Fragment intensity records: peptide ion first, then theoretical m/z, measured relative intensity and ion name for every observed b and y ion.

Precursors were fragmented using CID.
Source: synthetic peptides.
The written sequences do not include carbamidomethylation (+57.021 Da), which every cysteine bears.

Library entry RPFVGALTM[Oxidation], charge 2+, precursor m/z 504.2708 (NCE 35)
m/z 166.053 (19) y1, m/z 254.161 (10) b2, m/z 267.101 (51) y2, m/z 371.224 (9) b7^2, m/z 380.185 (23) y3
m/z 401.230 (8) b3, m/z 421.748 (13) b8^2, m/z 451.222 (6) y4, m/z 557.319 (6) b5, m/z 607.312 (7) y6
m/z 628.357 (34) b6, m/z 741.441 (100) b7, m/z 754.380 (12) y7, m/z 842.488 (71) b8

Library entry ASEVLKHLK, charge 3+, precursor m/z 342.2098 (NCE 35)
m/z 130.602 (5) y2^2, m/z 147.113 (4) y1, m/z 159.076 (10) b2, m/z 199.132 (2) y3^2, m/z 260.197 (2) y2
m/z 314.687 (2) b6^2, m/z 319.721 (3) y5^2, m/z 369.255 (9) y6^2, m/z 383.216 (4) b7^2, m/z 387.187 (1) b4
m/z 397.256 (3) y3, m/z 433.777 (52) y7^2, m/z 439.758 (9) b8^2, m/z 477.293 (100) y8^2, m/z 638.435 (1) y5

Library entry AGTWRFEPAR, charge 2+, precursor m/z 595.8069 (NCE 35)
m/z 175.119 (10) y1, m/z 230.114 (2) b3, m/z 343.209 (68) y3, m/z 388.214 (5) y6^2, m/z 472.251 (10) y4
m/z 473.233 (3) b8^2, m/z 481.254 (6) y7^2, m/z 508.751 (2) b9^2, m/z 531.778 (3) y8^2, m/z 560.288 (3) y9^2
m/z 572.294 (11) b5, m/z 619.320 (26) y5, m/z 719.362 (5) b6, m/z 848.405 (100) b7, m/z 945.458 (4) b8
m/z 1016.495 (34) b9

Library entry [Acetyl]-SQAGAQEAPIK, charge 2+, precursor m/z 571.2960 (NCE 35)
m/z 258.108 (14) b2, m/z 260.197 (3) y2, m/z 329.146 (18) b3, m/z 343.198 (2) y6^2, m/z 357.250 (71) y3
m/z 378.716 (2) y7^2, m/z 386.167 (13) b4, m/z 407.227 (2) y8^2, m/z 428.287 (42) y4, m/z 442.745 (8) y9^2
m/z 457.204 (22) b5, m/z 506.775 (22) y10^2, m/z 557.329 (45) y5, m/z 585.263 (11) b6, m/z 685.388 (20) y6
m/z 714.305 (47) b7, m/z 756.425 (14) y7, m/z 785.342 (100) b8, m/z 813.446 (40) y8, m/z 882.395 (2) b9
m/z 884.484 (15) y9, m/z 995.479 (16) b10, m/z 1012.542 (3) y10

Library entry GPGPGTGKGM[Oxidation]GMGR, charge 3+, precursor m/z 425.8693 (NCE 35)
m/z 155.081 (11) b2, m/z 212.103 (10) b3, m/z 309.156 (2) b4, m/z 312.633 (3) y6^2, m/z 363.181 (9) y3
m/z 366.177 (3) b5, m/z 376.681 (1) y7^2, m/z 405.191 (31) y8^2, m/z 420.202 (87) y4, m/z 455.715 (9) y9^2
m/z 467.225 (2) b6, m/z 484.226 (25) y10^2, m/z 524.246 (10) b7, m/z 532.752 (56) y11^2, m/z 561.263 (100) y12^2
m/z 624.259 (4) y6, m/z 652.341 (1) b8

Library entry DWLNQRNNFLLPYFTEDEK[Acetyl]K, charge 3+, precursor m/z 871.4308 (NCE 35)
m/z 317.218 (2) y2, m/z 415.198 (1) b3, m/z 446.261 (1) y3, m/z 561.288 (4) y4, m/z 594.781 (7) b9^2
m/z 599.785 (67) y9^2, m/z 651.323 (31) b10^2, m/z 656.327 (17) y10^2, m/z 657.299 (2) b5, m/z 690.330 (12) y5
m/z 707.865 (100) b11^2, m/z 712.869 (3) y11^2, m/z 756.391 (3) b12^2, m/z 786.403 (2) y12^2, m/z 791.378 (10) y6
m/z 813.400 (3) b6, m/z 837.923 (5) b13^2, m/z 843.425 (3) y13^2, m/z 911.457 (9) b14^2, m/z 938.447 (8) y7
m/z 961.981 (4) b15^2, m/z 978.497 (1) y15^2, m/z 1026.502 (3) b16^2, m/z 1041.486 (2) b8, m/z 1099.547 (4) y17^2
m/z 1101.510 (4) y8, m/z 1148.537 (2) b18^2, m/z 1156.089 (5) y18^2, m/z 1188.554 (2) b9, m/z 1198.563 (93) y9
m/z 1233.590 (10) b19^2, m/z 1301.639 (8) b10, m/z 1311.647 (14) y10, m/z 1414.723 (27) b11, m/z 1424.731 (3) y11

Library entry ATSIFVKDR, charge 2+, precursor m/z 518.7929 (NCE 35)
m/z 173.092 (9) b2, m/z 175.119 (16) y1, m/z 260.124 (3) b3, m/z 290.146 (9) y2, m/z 332.692 (17) y5^2
m/z 373.208 (3) b4, m/z 389.235 (15) y6^2, m/z 418.241 (25) y3, m/z 432.751 (72) y7^2, m/z 483.274 (31) y8^2
m/z 619.345 (3) b6, m/z 664.378 (100) y5, m/z 777.462 (18) y6, m/z 862.467 (16) b8, m/z 864.494 (28) y7

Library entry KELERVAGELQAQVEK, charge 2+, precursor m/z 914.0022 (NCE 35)
m/z 258.145 (3) b2, m/z 276.155 (3) y2, m/z 371.229 (4) b3, m/z 375.224 (16) y3, m/z 442.253 (2) b8^2
m/z 472.756 (1) y8^2, m/z 500.271 (3) b4, m/z 503.282 (6) y4, m/z 506.775 (3) b9^2, m/z 536.785 (1) y10^2
m/z 563.317 (3) b10^2, m/z 574.320 (24) y5, m/z 627.346 (16) b11^2, m/z 656.373 (17) b5, m/z 662.865 (13) b12^2
m/z 664.370 (6) y12^2, m/z 702.378 (13) y6, m/z 726.894 (68) b13^2, m/z 728.891 (6) y13^2, m/z 755.441 (23) b6
m/z 776.428 (64) b14^2, m/z 785.433 (78) y14^2, m/z 815.462 (35) y7, m/z 826.478 (41) b7, m/z 840.949 (100) b15^2
m/z 849.955 (92) y15^2, m/z 883.500 (26) b8, m/z 944.505 (5) y8, m/z 1001.526 (22) y9, m/z 1012.542 (60) b9
m/z 1072.563 (17) y10, m/z 1125.626 (36) b10, m/z 1171.632 (11) y11, m/z 1253.685 (52) b11, m/z 1324.722 (39) b12
m/z 1327.733 (13) y12, m/z 1452.781 (34) b13, m/z 1456.775 (2) y13, m/z 1551.849 (27) b14, m/z 1569.859 (3) y14
m/z 1680.891 (7) b15, m/z 1698.902 (3) y15

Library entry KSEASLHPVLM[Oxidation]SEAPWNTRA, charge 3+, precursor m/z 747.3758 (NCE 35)
m/z 246.156 (12) y2, m/z 252.127 (3) b5^2, m/z 308.669 (6) b6^2, m/z 345.177 (3) b3, m/z 372.693 (15) y6^2
m/z 377.198 (18) b7^2, m/z 408.212 (9) y7^2, m/z 416.214 (6) b4, m/z 425.725 (18) b8^2, m/z 461.247 (35) y4
m/z 472.733 (12) y8^2, m/z 475.259 (32) b9^2, m/z 503.246 (9) b5, m/z 516.249 (9) y9^2, m/z 531.801 (65) b10^2
m/z 589.767 (21) y10^2, m/z 605.318 (50) b11^2, m/z 616.330 (41) b6, m/z 646.309 (62) y11^2, m/z 647.326 (85) y5
m/z 648.834 (15) b12^2, m/z 695.843 (24) y12^2, m/z 713.356 (76) b13^2, m/z 753.389 (44) b7, m/z 797.401 (15) b15^2
m/z 812.899 (9) y14^2, m/z 815.416 (79) y7, m/z 850.442 (6) b8, m/z 869.441 (9) y15^2, m/z 890.440 (15) b16^2
m/z 912.957 (32) y16^2, m/z 944.458 (26) y8, m/z 947.462 (15) b17^2, m/z 948.475 (26) y17^2, m/z 949.510 (38) b9
m/z 997.986 (15) b18^2, m/z 1012.997 (21) y18^2, m/z 1031.490 (47) y9, m/z 1056.513 (100) y19^2, m/z 1062.594 (24) b10
m/z 1076.036 (15) b19^2, m/z 1178.526 (21) y10, m/z 1209.630 (6) b11, m/z 1291.610 (15) y11, m/z 1487.731 (6) y13
m/z 1496.741 (9) b14

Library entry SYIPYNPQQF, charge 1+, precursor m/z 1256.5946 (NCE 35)
m/z 519.256 (30) y4, m/z 633.299 (9) y5, m/z 738.346 (5) b6, m/z 893.415 (100) y7, m/z 963.457 (5) b8
m/z 1006.499 (15) y8, m/z 1091.516 (20) b9

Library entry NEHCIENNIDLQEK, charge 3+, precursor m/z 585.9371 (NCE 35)
m/z 276.155 (3) y2, m/z 373.208 (3) y6^2, m/z 392.158 (4) b6^2, m/z 404.214 (4) y3, m/z 430.230 (2) y7^2
m/z 449.180 (6) b7^2, m/z 487.251 (6) y8^2, m/z 506.201 (27) b8^2, m/z 517.298 (11) y4, m/z 541.182 (2) b4
m/z 551.772 (2) y9^2, m/z 562.743 (77) b9^2, m/z 620.257 (6) b10^2, m/z 632.325 (100) y5, m/z 654.266 (6) b5
m/z 676.799 (3) b11^2, m/z 740.828 (3) b12^2, m/z 745.409 (18) y6, m/z 783.309 (7) b6, m/z 805.349 (6) b13^2
m/z 859.452 (4) y7, m/z 897.352 (3) b7, m/z 973.495 (3) y8, m/z 1011.395 (7) b8

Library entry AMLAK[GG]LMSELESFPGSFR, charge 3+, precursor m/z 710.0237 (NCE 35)
m/z 282.150 (11) y5^2, m/z 316.169 (2) b3, m/z 322.187 (1) y2, m/z 355.685 (2) y6^2, m/z 387.206 (2) b4
m/z 409.219 (2) y3, m/z 466.241 (6) y4, m/z 520.264 (3) y9^2, m/z 545.275 (2) b9^2, m/z 563.294 (100) y5
m/z 584.785 (1) y10^2, m/z 601.817 (6) b10^2, m/z 628.301 (7) y11^2, m/z 629.344 (7) b5, m/z 666.339 (8) b11^2
m/z 693.822 (4) y12^2, m/z 710.362 (1) y6, m/z 742.428 (7) b6, m/z 750.364 (4) y13^2, m/z 783.389 (12) b13^2
m/z 797.394 (20) y7, m/z 871.433 (8) y14^2, m/z 873.469 (9) b7, m/z 906.951 (3) y15^2, m/z 926.437 (11) y8
m/z 960.501 (4) b8, m/z 963.493 (13) y16^2, m/z 1089.543 (6) b9, m/z 1202.627 (3) b10, m/z 1331.670 (1) b11
m/z 1418.702 (1) b12, m/z 1565.770 (3) b13

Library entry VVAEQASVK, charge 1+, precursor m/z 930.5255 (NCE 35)
m/z 333.213 (17) y3, m/z 399.224 (10) b4, m/z 404.250 (29) y4, m/z 527.282 (22) b5, m/z 532.309 (49) y5
m/z 598.320 (37) b6, m/z 661.352 (47) y6, m/z 685.352 (42) b7, m/z 732.389 (100) y7, m/z 784.420 (56) b8
m/z 831.457 (10) y8